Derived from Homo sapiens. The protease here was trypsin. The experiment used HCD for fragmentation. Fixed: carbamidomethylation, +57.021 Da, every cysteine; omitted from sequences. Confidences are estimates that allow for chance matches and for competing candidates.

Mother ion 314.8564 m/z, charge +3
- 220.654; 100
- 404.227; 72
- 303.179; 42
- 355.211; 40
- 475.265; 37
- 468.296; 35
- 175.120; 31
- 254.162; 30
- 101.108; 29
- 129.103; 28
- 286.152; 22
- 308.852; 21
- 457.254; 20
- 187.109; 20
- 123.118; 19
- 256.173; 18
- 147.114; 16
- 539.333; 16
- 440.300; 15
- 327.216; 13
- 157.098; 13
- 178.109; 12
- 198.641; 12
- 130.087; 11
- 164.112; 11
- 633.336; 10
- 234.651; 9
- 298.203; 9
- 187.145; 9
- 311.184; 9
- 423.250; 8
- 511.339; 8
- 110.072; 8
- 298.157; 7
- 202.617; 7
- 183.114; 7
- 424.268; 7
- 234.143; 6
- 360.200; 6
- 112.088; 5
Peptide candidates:
- PRTLATQR (firm, 99%)
Chemical formula: C39H71N15O12
Theoretical neutral mass: 941.5407 Da
Protein: Choline dehydrogenase, mitochondrial (CHDH, Q8NE62)
Protein positions: 587-594
Taxon: Homo sapiens
Observed mass: 941.547 Da
Assignments: 404.227 y3+, 303.179 y2+, 355.211 b3+, 475.265 y4+, 468.296 b4+, 175.120 y1+, 254.162 b2+, 286.152 y2-NH3+, 308.852 precursor-H2O+++, 457.254 y4-H2O+, 539.333 b5+, 440.300 a4+, 327.216 a3+, 178.109 b3++, 234.651 b4++, 423.250 y7++, 511.339 a5+, 202.617 y3++, 112.088 R-NH3 immonium